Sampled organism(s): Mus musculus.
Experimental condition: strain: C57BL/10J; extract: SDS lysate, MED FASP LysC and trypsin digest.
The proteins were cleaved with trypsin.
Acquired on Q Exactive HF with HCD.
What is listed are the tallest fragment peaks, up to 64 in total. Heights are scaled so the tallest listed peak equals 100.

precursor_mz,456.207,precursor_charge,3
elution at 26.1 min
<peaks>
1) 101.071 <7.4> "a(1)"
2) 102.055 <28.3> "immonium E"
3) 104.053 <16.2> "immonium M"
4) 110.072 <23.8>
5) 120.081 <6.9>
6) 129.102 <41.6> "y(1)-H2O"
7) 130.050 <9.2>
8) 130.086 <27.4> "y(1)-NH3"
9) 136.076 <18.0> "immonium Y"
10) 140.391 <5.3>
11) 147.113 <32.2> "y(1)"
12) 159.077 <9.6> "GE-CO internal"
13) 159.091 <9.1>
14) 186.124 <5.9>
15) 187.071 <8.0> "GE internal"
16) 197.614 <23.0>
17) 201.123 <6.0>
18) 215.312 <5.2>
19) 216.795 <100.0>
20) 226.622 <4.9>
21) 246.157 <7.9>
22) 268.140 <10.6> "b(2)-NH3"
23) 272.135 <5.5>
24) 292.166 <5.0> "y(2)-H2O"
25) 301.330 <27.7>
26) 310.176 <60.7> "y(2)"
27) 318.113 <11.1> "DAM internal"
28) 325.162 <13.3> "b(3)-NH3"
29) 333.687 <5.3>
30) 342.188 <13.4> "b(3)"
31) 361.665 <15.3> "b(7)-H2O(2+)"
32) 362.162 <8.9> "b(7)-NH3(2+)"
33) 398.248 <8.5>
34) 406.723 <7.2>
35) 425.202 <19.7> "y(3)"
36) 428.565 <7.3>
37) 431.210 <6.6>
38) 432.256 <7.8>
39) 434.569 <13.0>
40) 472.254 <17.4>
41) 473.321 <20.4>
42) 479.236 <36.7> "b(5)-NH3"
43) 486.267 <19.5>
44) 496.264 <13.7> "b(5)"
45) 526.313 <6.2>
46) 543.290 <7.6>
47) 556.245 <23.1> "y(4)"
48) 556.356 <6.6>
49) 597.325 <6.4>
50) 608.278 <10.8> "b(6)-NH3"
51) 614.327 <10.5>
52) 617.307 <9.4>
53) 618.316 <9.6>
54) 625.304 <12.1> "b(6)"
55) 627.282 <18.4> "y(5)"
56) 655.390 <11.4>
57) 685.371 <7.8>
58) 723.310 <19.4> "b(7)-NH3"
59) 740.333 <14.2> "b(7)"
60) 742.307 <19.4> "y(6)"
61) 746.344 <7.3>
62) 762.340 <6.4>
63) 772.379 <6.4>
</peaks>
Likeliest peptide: QRGPGEDAMDYK, 99%
Modified residues: none
Calculated mass: 1365.5983 Da
Intensity explained: 53%
Measured neutral mass: 1365.599 Da
Looks chimeric with: RAGLQASAAAPEAR/3 at m/z 456.92, with 246.16 y(2), 398.25 b(4), 472.25 y(4), 526.31 b(5), 543.29 y(5), 614.33 y(6)